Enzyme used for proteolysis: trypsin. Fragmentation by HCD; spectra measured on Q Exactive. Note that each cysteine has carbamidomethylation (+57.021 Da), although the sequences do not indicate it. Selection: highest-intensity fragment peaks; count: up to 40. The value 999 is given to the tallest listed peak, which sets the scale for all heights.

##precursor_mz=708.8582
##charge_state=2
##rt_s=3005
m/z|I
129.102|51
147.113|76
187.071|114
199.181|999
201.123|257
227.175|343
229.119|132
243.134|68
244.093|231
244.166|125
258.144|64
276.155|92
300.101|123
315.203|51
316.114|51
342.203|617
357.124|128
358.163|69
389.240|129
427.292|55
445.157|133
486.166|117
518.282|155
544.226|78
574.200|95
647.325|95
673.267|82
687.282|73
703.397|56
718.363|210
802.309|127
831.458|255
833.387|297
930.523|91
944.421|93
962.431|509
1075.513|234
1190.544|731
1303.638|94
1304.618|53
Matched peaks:
m/z 147.113: y_1 +K
m/z 276.155: y_2 +E
m/z 389.240: y_3 +I
m/z 518.282: y_4 +E
m/z 647.325: y_5 +E
m/z 718.363: y_6 +A
m/z 833.387: y_7 +D
m/z 962.431: y_8 +E
m/z 1075.513: y_9 +I
m/z 1190.544: y_10 +D
m/z 1303.638: y_11 +L
m/z 227.175: b_2 +LL
m/z 342.203: b_3 +D
m/z 129.102: y_1-H2O
m/z 258.144: y_2-H2O
m/z 944.421: y_8-H2O
m/z 199.181: a_2
m/z 187.071: int(DA)
m/z 201.123: int(LD-CO)
m/z 229.119: int(LD)
m/z 243.134: int(IE)
m/z 316.114: int(EDA)
m/z 358.163: int(DIE)
m/z 445.157: int(EDAE)
Best candidate: LLDIEDAEEIEK
Confidence: confident, 99%
Error: -0.9 ppm | Precursor neutral mass: 1415.702 Da | Residues whose order the peaks leave open: none